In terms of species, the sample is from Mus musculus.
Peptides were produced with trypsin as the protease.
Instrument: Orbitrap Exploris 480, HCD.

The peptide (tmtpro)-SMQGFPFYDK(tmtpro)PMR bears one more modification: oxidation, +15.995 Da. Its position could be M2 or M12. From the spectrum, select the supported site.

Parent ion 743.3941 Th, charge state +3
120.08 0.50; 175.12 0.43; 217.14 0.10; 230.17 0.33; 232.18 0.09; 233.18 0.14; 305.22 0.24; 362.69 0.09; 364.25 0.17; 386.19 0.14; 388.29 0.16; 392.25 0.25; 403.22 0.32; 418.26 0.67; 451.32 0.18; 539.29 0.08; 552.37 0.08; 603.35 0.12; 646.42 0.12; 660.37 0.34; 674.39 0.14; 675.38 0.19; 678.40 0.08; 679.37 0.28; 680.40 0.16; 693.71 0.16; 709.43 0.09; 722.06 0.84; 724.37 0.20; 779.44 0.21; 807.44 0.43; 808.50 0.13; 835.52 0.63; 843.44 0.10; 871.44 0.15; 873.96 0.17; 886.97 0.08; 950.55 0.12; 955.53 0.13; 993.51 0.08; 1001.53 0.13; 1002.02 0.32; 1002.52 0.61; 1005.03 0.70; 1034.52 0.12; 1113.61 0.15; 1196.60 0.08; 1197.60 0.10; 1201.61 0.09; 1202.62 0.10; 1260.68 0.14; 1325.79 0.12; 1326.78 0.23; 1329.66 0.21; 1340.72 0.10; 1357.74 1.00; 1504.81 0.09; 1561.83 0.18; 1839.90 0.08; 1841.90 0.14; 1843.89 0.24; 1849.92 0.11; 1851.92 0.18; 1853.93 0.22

Compatible with y4^2 at 418.26, y4 at 835.52 and y8 at 1357.74: M2. Not compatible: M12. The location is M2: (tmtpro)-SM(ox)QGFPFYDK(tmtpro)PMR.

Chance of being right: 0.99
Ions assigned:
120.08,immonium F
175.12,y1
305.22,tag ion
364.25,a1
386.19,y3-NH3
392.25,b1
403.22,y3
418.26,y4^2
539.29,b2
603.35,b3-CH4SO
660.37,b4-CH4SO
679.37,y8^2
722.06,precursor-CH4SO^3
724.37,b4
807.44,b5-CH4SO
835.52,y4
843.44,a5
871.44,b5
950.55,y5
955.53,PFYDK(tmtpro) internal
1113.61,y6
1260.68,y7
1329.66,b9-CH4SO
1340.72,y8-NH3
1357.74,y8
1504.81,y9
1561.83,y10